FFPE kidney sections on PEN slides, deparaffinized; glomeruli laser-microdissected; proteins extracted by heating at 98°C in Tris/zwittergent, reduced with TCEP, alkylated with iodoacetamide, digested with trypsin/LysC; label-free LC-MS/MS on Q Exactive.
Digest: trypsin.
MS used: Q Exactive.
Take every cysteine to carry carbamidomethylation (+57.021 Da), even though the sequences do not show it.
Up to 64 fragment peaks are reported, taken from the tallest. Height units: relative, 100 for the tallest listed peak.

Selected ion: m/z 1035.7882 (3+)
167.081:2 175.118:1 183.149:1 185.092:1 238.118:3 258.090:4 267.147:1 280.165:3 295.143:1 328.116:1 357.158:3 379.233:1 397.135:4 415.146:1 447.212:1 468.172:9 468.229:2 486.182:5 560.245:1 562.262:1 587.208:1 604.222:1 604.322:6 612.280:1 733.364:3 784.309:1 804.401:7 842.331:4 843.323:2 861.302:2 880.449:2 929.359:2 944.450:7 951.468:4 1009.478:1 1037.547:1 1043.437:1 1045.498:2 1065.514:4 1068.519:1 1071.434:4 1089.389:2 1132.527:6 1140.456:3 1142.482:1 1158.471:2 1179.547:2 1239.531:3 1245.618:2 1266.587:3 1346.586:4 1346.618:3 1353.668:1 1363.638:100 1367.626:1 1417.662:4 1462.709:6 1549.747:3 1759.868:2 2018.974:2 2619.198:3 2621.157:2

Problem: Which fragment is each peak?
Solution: y1 +R at 175.118 | y5 at 604.322 | y6 +E at 733.364 | y7 +A at 804.401 | y8 +F at 951.468 | y9 +N at 1065.514 | y10 +N at 1179.547 | y11 +S at 1266.587 | y12 +P at 1363.638 | y13 +V at 1462.709 | y14 +S at 1549.747 | y16 +PL at 1759.868 | y16^2 at 880.449 | b3 +DDP at 328.116 | b4 +S at 415.146 | b5 +A at 486.182 | b8 +PCV at 842.331 | b9 +S at 929.359 | b10 +C at 1089.389 | y12-NH3 at 1346.618 | b4-H2O at 397.135 | b5-H2O at 468.172 | internal PS-H2O at 167.081 | internal PS at 185.092 | internal PC at 258.090 | internal PCV at 357.158 | internal PCPL at 468.229 | internal PSNNF at 560.245 | internal PCVSC at 604.222 | internal PSAPCV at 612.280

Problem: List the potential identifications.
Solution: DDPSAPCVSCPCPLSVPSNNFAEGCVLR - near certain, 99%

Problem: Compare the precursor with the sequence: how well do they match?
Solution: The error is -1.0 ppm, given a calculated m/z of 1035.7893.

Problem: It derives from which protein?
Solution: Laminin subunit alpha-5 (LAMA5, O15230), residues 1904 to 1931.

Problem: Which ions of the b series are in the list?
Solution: b3, b4, b5, b8, b9 and b10.